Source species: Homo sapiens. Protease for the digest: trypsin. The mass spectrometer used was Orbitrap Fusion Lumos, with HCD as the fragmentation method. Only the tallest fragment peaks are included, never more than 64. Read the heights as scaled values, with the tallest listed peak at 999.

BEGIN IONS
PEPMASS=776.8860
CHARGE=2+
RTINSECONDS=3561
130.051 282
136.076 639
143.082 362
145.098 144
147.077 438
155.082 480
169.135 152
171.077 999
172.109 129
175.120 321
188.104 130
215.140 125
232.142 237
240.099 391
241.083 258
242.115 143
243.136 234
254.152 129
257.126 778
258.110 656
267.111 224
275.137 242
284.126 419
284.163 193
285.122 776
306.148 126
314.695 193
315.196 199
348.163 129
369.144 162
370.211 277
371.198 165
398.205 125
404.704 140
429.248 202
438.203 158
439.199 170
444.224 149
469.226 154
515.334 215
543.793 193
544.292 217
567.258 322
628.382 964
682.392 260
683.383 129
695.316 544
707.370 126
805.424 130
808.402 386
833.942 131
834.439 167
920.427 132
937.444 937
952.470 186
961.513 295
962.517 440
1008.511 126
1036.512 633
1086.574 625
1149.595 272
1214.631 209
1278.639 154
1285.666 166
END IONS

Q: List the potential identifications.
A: {"HETAQQLEVLEQQ": 0.99}

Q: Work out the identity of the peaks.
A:
y1-NH3 130.051
y1 147.077
y2-H2O 257.126
y2-NH3 258.110
b2 267.111
y2 275.137
b6++ 348.163
internal-QQL 370.211
internal-QLE 371.198
b7++ 404.704
b4 439.199
b8++ 469.226
b5 567.258
b6 695.316
b7 808.402
b8-NH3 920.427
b8 937.444
b9 1036.512
b10 1149.595
b11 1278.639

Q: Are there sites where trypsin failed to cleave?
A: Missed cleavages: none.

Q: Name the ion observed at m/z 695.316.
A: The peak at m/z 695.316 is b6: the first 6 residues (HETAQQ), charge 1+.

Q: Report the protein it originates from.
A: Laminin subunit alpha-5 (LAMA5, O15230), residues 2227 to 2239.

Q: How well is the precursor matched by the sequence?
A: With a calculated m/z of 776.8837, the error comes to +2.9 ppm.